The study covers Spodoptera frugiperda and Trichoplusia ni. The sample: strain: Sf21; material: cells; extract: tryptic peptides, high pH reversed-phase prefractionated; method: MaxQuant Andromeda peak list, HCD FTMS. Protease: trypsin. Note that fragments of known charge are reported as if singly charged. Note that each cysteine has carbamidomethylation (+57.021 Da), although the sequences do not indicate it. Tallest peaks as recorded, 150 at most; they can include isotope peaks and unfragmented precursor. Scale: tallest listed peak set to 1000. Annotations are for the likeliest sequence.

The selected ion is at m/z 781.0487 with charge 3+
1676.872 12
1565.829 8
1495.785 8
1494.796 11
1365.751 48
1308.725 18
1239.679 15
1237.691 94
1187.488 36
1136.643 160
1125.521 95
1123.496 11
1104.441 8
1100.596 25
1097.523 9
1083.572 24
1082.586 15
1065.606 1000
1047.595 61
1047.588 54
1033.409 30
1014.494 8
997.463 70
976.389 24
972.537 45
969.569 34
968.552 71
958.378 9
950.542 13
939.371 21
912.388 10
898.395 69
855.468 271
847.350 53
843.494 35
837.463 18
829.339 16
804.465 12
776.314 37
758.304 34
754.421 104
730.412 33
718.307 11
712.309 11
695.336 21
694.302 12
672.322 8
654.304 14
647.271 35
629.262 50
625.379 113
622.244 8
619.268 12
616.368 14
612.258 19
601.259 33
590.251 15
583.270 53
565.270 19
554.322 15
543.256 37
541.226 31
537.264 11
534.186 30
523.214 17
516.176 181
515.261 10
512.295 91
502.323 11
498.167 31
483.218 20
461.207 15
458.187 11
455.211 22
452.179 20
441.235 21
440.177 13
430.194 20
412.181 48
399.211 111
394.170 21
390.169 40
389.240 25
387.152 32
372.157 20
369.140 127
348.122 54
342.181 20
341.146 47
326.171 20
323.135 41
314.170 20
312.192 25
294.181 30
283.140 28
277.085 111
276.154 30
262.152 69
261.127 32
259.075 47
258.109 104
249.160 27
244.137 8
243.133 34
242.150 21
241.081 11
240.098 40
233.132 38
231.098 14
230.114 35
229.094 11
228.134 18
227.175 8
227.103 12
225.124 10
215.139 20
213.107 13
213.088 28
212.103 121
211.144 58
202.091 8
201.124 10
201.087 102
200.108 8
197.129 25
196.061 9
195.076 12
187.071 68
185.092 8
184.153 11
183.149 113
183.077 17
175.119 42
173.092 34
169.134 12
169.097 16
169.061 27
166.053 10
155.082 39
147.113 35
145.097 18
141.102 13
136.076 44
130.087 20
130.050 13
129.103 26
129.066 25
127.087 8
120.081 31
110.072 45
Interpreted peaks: 175.12 [y1 +R], 262.15 [y2 +S], 399.21 [y3 +H], 200.11 [y3^2], 512.30 [y4 +L], 625.38 [y5 +L], 754.42 [y6 +E], 855.47 [y7 +T], 968.55 [y8 +L], 1065.61 [y9 +P], 1136.64 [y10 +A], 1237.69 [y11 +T], 1308.73 [y12 +A], 1365.75 [y13 +G], 1494.80 [y14 +E], 1565.83 [y15 +A], 187.07 [b2 +EG], 258.11 [b3 +A], 387.15 [b4 +E], 534.19 [b5 +M[Oxidation]], 647.27 [b6 +I], 776.31 [b7 +E], 847.35 [b8 +A], 976.39 [b9 +E], 1033.41 [b10 +G], 837.46 [y7-H2O], 950.54 [y8-H2O], 1047.60 [y9-H2O], 1676.87 [y16-H2O], 169.06 [b2-H2O], 240.10 [b3-H2O], 369.14 [b4-H2O], 516.18 [b5-H2O], 583.27 [b6-CH4SO], 629.26 [b6-H2O], 758.30 [b7-H2O], 829.34 [b8-H2O], 958.38 [b9-H2O], 1187.49 [b12-H2O], 230.11 [a3], 129.07 [internal-GA], 141.10 [internal-AP-CO], 145.10 [internal-AT-CO], 155.08 [internal-AT-H2O], 169.10 [internal-AP], 173.09 [internal-AT], 183.08 [internal-AE-H2O], 183.15 [internal-PL-CO], 197.13 [internal-LT-H2O], 201.09 [internal-AE], 211.14 [internal-PL], 213.09 [internal-TE-H2O], 215.14 [internal-LT], 225.12 [internal-IE-H2O], 227.18 [internal-LL], 231.10 [internal-TE], 233.13 [internal-M[Oxidation]I-CO], 243.13 [internal-IE], 259.08 [internal-EM[Oxidation]-H2O], 261.13 [internal-M[Oxidation]I], 277.09 [internal-EM[Oxidation]], 294.18 [internal-PLT-H2O], 312.19 [internal-PLT], 314.17 [internal-IEA], 348.12 [internal-AEM[Oxidation]], 372.16 [internal-EM[Oxidation]I-H2O], 390.17 [internal-EM[Oxidation]I], 441.24 [internal-PLTE], 461.21 [internal-AEM[Oxidation]I], 554.32 [internal-PLTEL], 110.07 [imm. H], 184.15 [internal-PL-CO M+1], 202.09 [internal-AE M+1], 244.14 [internal-IE M+1]
Match: EGAEM[Oxidation]IEAEGATAPLTELLHSR (99%)
PTMs: oxidation on M5; Formula: C98H161N27O37S; Share of listed intensity explained: 71%; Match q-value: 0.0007